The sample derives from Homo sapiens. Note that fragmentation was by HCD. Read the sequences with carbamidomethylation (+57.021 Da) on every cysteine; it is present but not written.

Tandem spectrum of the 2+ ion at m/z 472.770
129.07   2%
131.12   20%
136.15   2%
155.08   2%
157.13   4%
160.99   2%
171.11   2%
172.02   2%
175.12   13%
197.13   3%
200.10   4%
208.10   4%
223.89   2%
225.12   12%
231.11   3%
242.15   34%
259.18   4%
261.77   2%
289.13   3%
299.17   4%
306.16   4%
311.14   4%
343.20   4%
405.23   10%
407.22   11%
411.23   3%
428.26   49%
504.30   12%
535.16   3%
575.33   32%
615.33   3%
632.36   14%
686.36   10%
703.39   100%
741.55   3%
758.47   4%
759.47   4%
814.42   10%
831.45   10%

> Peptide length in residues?
Residues: 8.

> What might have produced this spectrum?
LQAQVVMR, 0.99

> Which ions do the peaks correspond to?
- 175.12: y1
- 200.10: internal-QA
- 225.12: b2-NH3
- 231.11: internal-VM
- 242.15: b2
- 289.13: y2-NH3
- 299.17: internal-AQV
- 306.16: y2
- 405.23: y3
- 504.30: y4
- 615.33: y5-NH3
- 632.36: y5
- 686.36: y6-NH3
- 703.39: y6
- 814.42: y7-NH3
- 831.45: y7

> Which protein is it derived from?
Cleavage stimulation factor subunit 2 (CSTF2, P33240), residues 173 to 180 (other genes whose proteins hold it: 1).

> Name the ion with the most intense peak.
m/z: 703.39 | Ion: y6 | Description: the last 6 residues (AQVVMR), charge 1+

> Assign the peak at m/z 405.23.
m/z 405.23 is due to y3, that is, the last 3 residues (VMR), charge 1+.